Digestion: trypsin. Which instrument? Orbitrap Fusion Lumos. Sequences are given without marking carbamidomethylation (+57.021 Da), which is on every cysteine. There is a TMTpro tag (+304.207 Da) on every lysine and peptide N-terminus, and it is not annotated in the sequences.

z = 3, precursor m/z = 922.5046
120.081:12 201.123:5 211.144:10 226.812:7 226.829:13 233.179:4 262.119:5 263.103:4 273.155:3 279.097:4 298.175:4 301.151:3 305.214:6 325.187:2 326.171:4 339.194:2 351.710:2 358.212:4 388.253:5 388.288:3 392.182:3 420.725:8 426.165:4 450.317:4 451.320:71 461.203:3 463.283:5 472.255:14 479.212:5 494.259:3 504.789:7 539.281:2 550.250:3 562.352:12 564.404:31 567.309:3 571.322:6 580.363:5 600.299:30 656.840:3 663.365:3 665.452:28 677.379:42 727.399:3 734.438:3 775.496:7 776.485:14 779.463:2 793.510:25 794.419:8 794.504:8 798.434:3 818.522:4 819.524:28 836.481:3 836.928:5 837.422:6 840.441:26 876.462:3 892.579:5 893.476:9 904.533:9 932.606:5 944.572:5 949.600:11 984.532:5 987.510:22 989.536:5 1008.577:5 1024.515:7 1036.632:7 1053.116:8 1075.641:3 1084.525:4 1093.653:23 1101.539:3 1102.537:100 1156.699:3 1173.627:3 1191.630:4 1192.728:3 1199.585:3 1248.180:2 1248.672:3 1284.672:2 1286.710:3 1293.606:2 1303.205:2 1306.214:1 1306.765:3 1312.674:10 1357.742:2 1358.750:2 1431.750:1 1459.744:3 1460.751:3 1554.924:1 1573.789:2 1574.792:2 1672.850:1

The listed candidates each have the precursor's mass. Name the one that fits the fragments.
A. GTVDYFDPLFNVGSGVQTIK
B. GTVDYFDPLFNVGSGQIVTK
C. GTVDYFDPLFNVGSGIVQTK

The answer is GTVDYFDPLFNVGSGVQTIK, option A. Matched b and y ions stand at 21 for A, 18 for B and 18 for C.

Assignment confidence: near certain, 99%
Fragment assignments:
Imm-F: 120.081
TV internal: 201.123
PL internal: 211.144
FN internal: 262.119
FD internal: 263.103
DY internal: 279.097
VGSG internal: 301.151
intact tag: 305.214
DPL internal: 326.171
PLF internal: 358.212
y4-H2O++: 388.253
DYF internal: 426.165
y1+: 451.320
b2+: 463.283
PLFN internal: 472.255
TVDY internal: 479.212
b3+: 562.352
y2+: 564.404
PLFNV internal: 571.322
y3+: 665.452
b4+: 677.379
y4-H2O+: 775.496
y4-NH3+: 776.485
y4+: 793.510
b5+: 840.441
y5+: 892.579
y6+: 949.600
b6+: 987.510
y7+: 1036.632
y8-H2O+: 1075.641
b7-H2O+: 1084.525
y8+: 1093.653
b7+: 1102.537
y9+: 1192.728
b8+: 1199.585
a9+: 1284.672
y10+: 1306.765
b9+: 1312.674
a10+: 1431.750
b10+: 1459.744
b10+ M+1: 1460.751
b11+: 1573.789
b11+ M+1: 1574.792
b12+: 1672.850